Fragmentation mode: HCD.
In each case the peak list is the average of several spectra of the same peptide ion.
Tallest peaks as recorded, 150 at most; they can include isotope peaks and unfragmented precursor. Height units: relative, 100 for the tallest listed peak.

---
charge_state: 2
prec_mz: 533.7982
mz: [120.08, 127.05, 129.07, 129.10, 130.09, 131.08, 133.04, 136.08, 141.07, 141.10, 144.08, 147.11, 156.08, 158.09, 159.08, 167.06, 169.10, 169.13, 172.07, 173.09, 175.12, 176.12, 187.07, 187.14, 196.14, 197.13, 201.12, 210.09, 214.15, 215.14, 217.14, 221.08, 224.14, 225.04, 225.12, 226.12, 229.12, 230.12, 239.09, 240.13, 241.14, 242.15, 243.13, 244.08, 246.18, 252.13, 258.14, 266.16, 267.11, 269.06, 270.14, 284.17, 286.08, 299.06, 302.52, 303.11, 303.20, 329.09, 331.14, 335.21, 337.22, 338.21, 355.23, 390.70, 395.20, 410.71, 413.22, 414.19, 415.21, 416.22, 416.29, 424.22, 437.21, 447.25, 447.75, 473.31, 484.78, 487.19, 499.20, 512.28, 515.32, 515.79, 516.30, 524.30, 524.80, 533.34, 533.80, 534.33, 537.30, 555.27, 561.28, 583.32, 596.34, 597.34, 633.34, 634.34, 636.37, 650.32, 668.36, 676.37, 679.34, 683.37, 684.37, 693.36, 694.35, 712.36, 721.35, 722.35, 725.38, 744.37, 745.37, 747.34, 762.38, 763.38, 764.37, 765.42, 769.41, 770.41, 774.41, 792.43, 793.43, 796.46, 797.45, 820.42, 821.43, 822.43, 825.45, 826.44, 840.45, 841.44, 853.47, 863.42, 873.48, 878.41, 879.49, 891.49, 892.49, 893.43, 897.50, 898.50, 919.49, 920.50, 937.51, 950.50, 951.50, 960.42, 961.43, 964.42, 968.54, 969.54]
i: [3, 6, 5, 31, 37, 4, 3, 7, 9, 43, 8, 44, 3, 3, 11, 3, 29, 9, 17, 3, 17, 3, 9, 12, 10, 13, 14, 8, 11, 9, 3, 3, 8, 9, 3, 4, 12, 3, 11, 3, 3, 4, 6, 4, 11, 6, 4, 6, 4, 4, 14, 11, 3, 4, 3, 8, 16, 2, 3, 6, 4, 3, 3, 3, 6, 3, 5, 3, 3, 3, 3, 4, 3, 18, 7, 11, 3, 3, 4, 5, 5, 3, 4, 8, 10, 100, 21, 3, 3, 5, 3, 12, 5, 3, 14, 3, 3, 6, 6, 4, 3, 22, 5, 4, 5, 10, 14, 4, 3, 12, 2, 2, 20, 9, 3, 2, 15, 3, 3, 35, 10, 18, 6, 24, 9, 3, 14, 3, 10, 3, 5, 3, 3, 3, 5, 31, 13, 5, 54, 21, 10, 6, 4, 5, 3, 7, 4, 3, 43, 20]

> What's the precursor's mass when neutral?
Neutral mass: 1065.582 Da; formula: (m/z − 1.00728) × 2.

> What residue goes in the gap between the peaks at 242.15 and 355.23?
The step is 113.08; leucine or isoleucine (L/I) has residue mass 113.08 and matches it.

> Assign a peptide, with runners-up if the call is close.
QLLEAVEHK - 99%

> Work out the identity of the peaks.
129.10: y1-H2O, 130.09: y1-NH3, 147.11: y1, 214.15: a2, 224.14: b2-H2O, 225.12: b2-NH3, 242.15: b2, 266.16: y2-H2O, 284.17: y2, 337.22: b3-H2O, 338.21: b3-NH3, 355.23: b3, 395.20: y3-H2O, 413.22: y3, 512.28: y4, 524.80: parent-H2O²⁺, 533.80: parent²⁺, 537.30: b5-H2O, 583.32: y5, 636.37: b6-H2O, 694.35: y6-H2O, 712.36: y6, 765.42: b7-H2O, 825.45: y7, 826.44: y7 isotope